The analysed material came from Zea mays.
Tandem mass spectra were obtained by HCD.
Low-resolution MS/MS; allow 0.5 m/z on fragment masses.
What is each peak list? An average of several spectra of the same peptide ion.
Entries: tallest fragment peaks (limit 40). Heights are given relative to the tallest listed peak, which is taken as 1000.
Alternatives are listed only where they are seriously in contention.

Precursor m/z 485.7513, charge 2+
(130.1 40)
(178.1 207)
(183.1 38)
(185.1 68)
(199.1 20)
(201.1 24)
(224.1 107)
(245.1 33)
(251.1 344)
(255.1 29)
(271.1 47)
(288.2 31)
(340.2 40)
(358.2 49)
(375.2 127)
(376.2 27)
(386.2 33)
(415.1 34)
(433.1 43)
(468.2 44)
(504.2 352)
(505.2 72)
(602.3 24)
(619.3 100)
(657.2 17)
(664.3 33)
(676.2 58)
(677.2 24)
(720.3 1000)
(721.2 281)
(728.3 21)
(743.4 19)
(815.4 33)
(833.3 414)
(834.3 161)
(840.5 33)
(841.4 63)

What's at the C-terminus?
Arginine, i.e. R.

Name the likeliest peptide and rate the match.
{"HITDESLR": "near certain"}

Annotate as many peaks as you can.
- 720.3: y6
- 833.3: y7
- 504.2: y4
- 251.1: b2
- 721.2: y6 M+1
- 834.3: y7 M+1
- 375.2: y3
- 619.3: y5
- 505.2: y4 M+1
- 358.2: y3-NH3
- 271.1: y2-NH3
- 815.4: y7-H2O
- 288.2: y2
- 376.2: y3 M+1
- 602.3: y5-NH3